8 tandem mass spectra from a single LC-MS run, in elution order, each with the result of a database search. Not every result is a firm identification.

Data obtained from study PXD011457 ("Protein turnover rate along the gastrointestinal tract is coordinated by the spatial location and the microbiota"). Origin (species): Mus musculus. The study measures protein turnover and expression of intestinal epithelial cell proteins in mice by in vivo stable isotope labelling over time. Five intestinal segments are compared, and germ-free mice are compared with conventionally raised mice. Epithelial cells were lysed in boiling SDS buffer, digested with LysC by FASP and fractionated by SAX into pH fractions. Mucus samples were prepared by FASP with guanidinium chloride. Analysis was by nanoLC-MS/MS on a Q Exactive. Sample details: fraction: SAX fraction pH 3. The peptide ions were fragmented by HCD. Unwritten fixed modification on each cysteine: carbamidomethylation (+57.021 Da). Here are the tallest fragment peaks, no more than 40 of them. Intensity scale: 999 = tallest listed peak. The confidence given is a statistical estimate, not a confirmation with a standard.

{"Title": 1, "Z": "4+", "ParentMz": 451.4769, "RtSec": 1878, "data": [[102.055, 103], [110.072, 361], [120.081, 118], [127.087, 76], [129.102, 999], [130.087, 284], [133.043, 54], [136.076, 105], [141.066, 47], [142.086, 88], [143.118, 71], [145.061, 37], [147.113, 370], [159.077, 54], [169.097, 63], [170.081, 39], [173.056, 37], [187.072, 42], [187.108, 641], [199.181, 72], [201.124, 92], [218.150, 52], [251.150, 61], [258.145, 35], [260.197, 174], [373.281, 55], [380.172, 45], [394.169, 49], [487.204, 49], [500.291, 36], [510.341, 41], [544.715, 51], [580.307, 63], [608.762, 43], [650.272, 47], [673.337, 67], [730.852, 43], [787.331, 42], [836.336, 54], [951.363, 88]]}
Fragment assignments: y1 at 147.113 | y2 at 260.197 | y3 at 373.281 | y4 at 510.341 | y8++ at 500.291 | y9++ at 580.307 | y11++ at 673.337 | y12++ at 730.852 | y1-H2O at 129.102 | y1-NH3 at 130.087 | a2 at 187.108 | int N(+0.98)G-CO at 145.061 | int GE-CO at 159.077 | int N(+0.98)G at 173.056 | int GE at 187.072 | int HL at 251.150 | imm. E at 102.055 | imm. H at 110.072 | imm. F at 120.081 | imm. C(cam) at 133.043
Call: DVKN(+0.98)GECFRADHLLK [98%]
Source protein: Glycine--tRNA ligase (Gars1, Q9CZD3) | Taxon: Mus musculus

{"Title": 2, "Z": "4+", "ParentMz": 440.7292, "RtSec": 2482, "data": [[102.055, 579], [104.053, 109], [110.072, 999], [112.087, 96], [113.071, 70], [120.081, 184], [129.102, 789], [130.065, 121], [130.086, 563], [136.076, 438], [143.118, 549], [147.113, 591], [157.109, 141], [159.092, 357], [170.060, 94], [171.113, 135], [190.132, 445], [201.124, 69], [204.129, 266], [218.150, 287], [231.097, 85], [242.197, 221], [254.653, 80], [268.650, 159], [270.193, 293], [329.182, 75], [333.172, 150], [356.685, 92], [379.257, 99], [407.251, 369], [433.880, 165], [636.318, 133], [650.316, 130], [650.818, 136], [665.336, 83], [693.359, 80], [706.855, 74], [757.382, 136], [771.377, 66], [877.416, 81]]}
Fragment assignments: y1 at 147.113 | y2 at 218.150 | b2 at 270.193 | b3 at 407.251 | b3++ at 204.129 | b4++ at 268.650 | b5 at 665.336 | b5++ at 333.172 | b9++ at 650.316 | b9+++ at 433.880 | b10++ at 706.855 | b11++ at 771.377 | y1-H2O at 129.102 | y1-NH3 at 130.086 | y2-NH3 at 201.124 | y3-H2O at 329.182 | a2 at 242.197 | a3 at 379.257 | imm. E at 102.055 | imm. H at 110.072 | imm. R-NH3 at 112.087 | imm. Y at 136.076 | imm. W at 159.092 | b9++ isotope at 650.818
Call: RLHEEYWRELEAK with an M+1 precursor [99%]
Source protein: Capping protein-inhibiting regulator of actin dynamics (Cracd, Q5PR69) | Taxon: Mus musculus

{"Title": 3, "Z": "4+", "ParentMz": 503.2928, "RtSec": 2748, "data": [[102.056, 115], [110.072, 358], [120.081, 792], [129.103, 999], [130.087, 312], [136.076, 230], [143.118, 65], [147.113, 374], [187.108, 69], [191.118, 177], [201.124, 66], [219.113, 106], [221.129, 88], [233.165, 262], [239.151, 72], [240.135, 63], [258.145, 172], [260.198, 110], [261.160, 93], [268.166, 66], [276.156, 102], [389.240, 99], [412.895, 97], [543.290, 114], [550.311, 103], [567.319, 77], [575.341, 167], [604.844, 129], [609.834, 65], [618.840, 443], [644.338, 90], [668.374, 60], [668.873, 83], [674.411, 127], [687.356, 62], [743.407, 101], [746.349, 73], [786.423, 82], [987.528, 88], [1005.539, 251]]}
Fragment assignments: y1 at 147.113 | y2 at 276.156 | y3 at 389.240 | y5 at 575.341 | y6 at 674.411 | b5 at 543.290 | b6 at 644.338 | b7 at 743.407 | b10++ at 550.311 | b11++ at 618.840 | b11+++ at 412.895 | b12++ at 668.374 | y1-H2O at 129.103 | y1-NH3 at 130.087 | y2-H2O at 258.145 | b2-NH3 at 239.151 | b11-H2O++ at 609.834 | int VS at 187.108 | int TV at 201.124 | imm. E at 102.056 | imm. H at 110.072 | b12++ isotope at 668.873
Call: VRTGETVKVEHVVSVLEK with an M+1 precursor [99%]
Source protein: UDP-glucose:glycoprotein glucosyltransferase 1 (Uggt1, Q6P5E4) | Taxon: Mus musculus

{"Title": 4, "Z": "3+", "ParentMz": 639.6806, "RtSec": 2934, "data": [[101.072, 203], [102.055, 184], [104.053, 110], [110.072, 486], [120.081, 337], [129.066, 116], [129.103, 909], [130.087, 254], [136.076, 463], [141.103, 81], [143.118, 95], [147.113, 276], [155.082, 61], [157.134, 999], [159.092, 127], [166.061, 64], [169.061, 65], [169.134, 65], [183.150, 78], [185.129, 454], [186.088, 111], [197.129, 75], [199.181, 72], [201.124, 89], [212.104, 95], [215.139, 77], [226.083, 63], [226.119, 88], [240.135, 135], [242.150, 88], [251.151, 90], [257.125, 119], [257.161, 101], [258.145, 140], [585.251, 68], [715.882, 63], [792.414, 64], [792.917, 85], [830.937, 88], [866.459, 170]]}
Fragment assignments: y1 at 147.113 | y14++ at 830.937 | y15++ at 866.459 | b2 at 185.129 | y1-H2O at 129.103 | y1-NH3 at 130.087 | y2-H2O at 257.161 | y2-NH3 at 258.145 | a2 at 157.134 | int LAG at 242.150 | int AGQ at 257.125 | imm. Q at 101.072 | imm. E at 102.055 | imm. M at 104.053
Call: ALAGQAELTRKMEELQK with an M+1 precursor [60%]; alternatively anything else [40%]

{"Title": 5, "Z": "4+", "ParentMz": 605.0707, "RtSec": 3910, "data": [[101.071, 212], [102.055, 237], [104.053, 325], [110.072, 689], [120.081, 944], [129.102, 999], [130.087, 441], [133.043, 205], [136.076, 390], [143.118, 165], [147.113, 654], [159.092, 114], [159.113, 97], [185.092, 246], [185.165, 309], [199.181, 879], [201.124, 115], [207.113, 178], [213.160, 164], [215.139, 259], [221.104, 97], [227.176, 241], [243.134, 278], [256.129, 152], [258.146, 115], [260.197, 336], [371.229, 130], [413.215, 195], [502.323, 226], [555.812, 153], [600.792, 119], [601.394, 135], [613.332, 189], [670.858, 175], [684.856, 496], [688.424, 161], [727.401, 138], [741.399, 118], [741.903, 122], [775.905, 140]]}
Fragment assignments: y1 at 147.113 | y2 at 260.197 | y4 at 502.323 | y5 at 601.394 | y6 at 688.424 | b2 at 227.176 | b9++ at 555.812 | b11++ at 684.856 | b12++ at 741.399 | y1-H2O at 129.102 | y1-NH3 at 130.087 | y3-H2O at 371.229 | b13-H2O++ at 775.905 | a2 at 199.181 | int VL-CO at 185.165 | int LS at 201.124 | int VL at 213.160 | int LT at 215.139 | int EL at 243.134 | imm. E at 102.055 | imm. H at 110.072 | imm. F at 120.081 | imm. C(cam) at 133.043 | b12++ isotope at 741.903
Call: LLTARHFRDEELSCSVLELK with an M+1 precursor [90%]
Source protein: Serine (or cysteine) peptidase inhibitor, clade A, member 3K (Serpina3k, A0A0R4J0I1) | Taxon: Mus musculus

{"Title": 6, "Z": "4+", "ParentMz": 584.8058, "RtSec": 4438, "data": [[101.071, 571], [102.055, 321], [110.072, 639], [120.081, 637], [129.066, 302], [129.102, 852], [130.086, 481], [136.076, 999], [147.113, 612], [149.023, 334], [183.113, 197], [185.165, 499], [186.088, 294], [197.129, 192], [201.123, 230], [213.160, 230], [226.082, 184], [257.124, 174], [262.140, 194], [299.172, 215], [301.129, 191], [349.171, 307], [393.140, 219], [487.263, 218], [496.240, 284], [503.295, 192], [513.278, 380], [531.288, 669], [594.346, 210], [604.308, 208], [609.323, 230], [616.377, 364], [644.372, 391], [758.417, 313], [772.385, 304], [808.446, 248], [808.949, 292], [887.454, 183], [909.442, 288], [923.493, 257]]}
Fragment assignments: y1 at 147.113 | y2 at 262.140 | y3 at 349.171 | y4 at 496.240 | y5 at 609.323 | y6 at 772.385 | y7 at 909.442 | y10++ at 604.308 | b5 at 531.288 | b6 at 644.372 | b7 at 758.417 | b8 at 887.454 | y1-H2O at 129.102 | y1-NH3 at 130.086 | b5-H2O at 513.278 | a5 at 503.295 | a6 at 616.377 | int GQ at 186.088 | int QLG at 299.172 | int HY at 301.129 | imm. Q at 101.071 | imm. E at 102.055 | imm. H at 110.072 | imm. F at 120.081 | imm. Y at 136.076
Call: ARTTTLNEQLGQIHYIFSDK with an M+1 precursor [98%]
Source protein: Phospholipid-transporting ATPase IC (Atp8b1, Q148W0) | Taxon: Mus musculus

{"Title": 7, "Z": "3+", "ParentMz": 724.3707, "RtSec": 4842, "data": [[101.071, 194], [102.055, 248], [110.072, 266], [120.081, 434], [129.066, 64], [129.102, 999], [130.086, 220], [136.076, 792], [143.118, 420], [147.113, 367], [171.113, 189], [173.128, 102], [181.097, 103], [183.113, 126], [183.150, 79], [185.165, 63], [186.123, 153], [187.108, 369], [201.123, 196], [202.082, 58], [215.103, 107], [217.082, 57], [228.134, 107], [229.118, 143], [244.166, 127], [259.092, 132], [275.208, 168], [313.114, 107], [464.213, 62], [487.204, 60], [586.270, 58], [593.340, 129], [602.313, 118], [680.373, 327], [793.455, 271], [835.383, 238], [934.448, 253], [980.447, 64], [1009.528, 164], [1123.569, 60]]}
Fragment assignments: y1 at 147.113 | y2 at 275.208 | y5 at 593.340 | y6 at 680.373 | y7 at 793.455 | y9 at 1009.528 | y10 at 1123.569 | b4 at 464.213 | b7 at 835.383 | b8 at 934.448 | y1-H2O at 129.102 | y1-NH3 at 130.086 | int LS-CO at 173.128 | int LS-H2O at 183.113 | int GK at 186.123 | int LS at 201.123 | int NS at 202.082 | int SE at 217.082 | int LN at 228.134 | int DL at 229.118 | int EE at 259.092 | int DLEE at 487.204 | imm. E at 102.055 | imm. F at 120.081 | imm. Y at 136.076
Call: YGKDLEEVLNSELSGNFKK with an M+1 precursor [98%]
Source protein: Annexin A13 (Anxa13, Q99JG3) | Taxon: Mus musculus

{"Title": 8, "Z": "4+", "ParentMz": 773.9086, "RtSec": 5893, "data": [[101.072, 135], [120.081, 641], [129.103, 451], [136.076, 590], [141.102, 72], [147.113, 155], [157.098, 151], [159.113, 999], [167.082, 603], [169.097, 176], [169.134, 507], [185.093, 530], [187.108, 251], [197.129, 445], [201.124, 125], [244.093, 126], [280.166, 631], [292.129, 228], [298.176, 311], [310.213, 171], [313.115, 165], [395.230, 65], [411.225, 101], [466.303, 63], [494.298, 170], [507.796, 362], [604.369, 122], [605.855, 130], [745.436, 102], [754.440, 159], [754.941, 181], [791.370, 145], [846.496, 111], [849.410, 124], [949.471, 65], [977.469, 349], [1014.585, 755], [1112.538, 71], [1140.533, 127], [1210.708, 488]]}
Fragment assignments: y1 at 147.113 | y4+++ at 159.113 | y5 at 604.369 | y7 at 846.496 | y9 at 1014.585 | y9++ at 507.796 | y11 at 1210.708 | y11++ at 605.855 | y14++ at 754.440 | b2 at 187.108 | b7 at 849.410 | b8 at 977.469 | b9 at 1140.533 | y1-H2O at 129.103 | y14-H2O++ at 745.436 | b2-H2O at 169.097 | a8 at 949.471 | a9 at 1112.538 | int PS-CO at 157.098 | int PS-H2O at 167.082 | int PV-CO at 169.134 | int PS at 185.093 | int PV at 197.129 | int SL at 201.124 | int QD at 244.093 | int SLP-H2O at 280.166 | int QY at 292.129 | int SLP at 298.176 | int LPV at 310.213 | int PSLP at 395.230 | int PALE at 411.225 | int PSLPV at 494.298 | imm. Q at 101.072 | imm. F at 120.081 | imm. Y at 136.076 | y14++ isotope at 754.941
Call: SVEERTFQYQDSLPSLPVPALEESLKK with an M+2 precursor [90%]
Source protein: Peroxisomal carnitine O-octanoyltransferase (Crot, Q9DC50) | Taxon: Mus musculus